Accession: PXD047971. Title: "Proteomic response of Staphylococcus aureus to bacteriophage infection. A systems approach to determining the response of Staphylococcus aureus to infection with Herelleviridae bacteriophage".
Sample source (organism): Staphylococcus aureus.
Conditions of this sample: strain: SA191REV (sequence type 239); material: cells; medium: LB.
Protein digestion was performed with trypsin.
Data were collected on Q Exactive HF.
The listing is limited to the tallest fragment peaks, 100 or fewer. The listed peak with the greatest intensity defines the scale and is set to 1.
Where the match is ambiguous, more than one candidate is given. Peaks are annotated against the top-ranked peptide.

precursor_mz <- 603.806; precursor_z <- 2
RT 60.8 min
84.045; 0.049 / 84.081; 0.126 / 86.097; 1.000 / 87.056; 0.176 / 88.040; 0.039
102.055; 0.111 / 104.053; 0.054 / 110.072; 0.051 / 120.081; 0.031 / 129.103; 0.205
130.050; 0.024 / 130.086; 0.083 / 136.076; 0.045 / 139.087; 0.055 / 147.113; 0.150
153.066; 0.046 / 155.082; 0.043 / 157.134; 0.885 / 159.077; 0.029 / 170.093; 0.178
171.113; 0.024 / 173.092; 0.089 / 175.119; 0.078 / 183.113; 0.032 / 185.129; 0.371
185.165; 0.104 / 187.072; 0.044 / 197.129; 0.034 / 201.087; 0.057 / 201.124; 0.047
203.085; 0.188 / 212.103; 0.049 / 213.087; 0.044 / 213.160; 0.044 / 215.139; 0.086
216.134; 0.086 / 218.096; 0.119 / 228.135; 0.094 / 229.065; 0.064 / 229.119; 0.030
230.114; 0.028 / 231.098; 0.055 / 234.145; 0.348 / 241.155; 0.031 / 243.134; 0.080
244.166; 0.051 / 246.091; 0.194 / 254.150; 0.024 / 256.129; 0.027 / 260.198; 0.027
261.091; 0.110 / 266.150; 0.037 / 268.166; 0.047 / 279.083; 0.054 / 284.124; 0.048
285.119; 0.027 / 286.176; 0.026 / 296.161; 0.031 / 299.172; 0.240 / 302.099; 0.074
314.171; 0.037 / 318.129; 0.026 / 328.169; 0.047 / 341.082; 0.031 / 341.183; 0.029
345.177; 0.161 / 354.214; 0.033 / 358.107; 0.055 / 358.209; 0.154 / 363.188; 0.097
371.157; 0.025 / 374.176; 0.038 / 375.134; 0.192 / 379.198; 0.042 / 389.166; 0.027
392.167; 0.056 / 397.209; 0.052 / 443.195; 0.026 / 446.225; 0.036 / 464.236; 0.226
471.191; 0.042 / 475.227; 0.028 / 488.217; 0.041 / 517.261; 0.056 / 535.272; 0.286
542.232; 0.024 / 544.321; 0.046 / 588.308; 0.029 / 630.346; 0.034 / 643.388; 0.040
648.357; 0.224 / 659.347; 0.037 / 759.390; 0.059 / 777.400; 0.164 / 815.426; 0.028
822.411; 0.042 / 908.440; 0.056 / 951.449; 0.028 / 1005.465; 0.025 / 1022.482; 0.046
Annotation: 86.10 immonium L/I; 157.13 a2; 185.13 b2; 234.15 y2; 535.27 y5; 299.17 b3; 464.24 y4; 648.36 y6; 129.10 y1-H2O; 246.09 int. NM; 375.13 int. NME; 87.06 immonium N; 777.40 y7; 345.18 y3-H2O; 147.11 y1; 84.08 immonium K-NH3; 218.10 int. NM-CO; 102.06 immonium E; 261.09 int. ME; 363.19 y3; 228.14 int. LN; 173.09 int. AT; 215.14 int. EI-CO; 216.13 y2-H2O; 130.09 y1-NH3; 243.13 int. EI; 759.39 y7-H2O; 517.26 y5-H2O; 908.44 y8; 231.10 int. TE; 104.05 immonium M; 84.05 immonium E-H2O; 268.17 int. IAT-H2O; 1022.48 y9; 213.09 int. TE-H2O; 155.08 int. AT-H2O; 488.22 int. LNME; 374.18 int. MEI; 314.17 int. EIA; 446.23 y4-H2O; 630.35 y6-H2O; 296.16 int. EIA-H2O; 389.17 int. ATES; 286.18 int. IAT; 318.13 int. TES; 1005.47 y9-NH3; 542.23 b5-NH3
Suggested sequence: ALNMEIATESK [0.99]
PTMs: none | Calculated mass: 1205.5962 Da | Cleavages seen: 9 of 10 | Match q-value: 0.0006 | Cleavage: one end was not made by the enzyme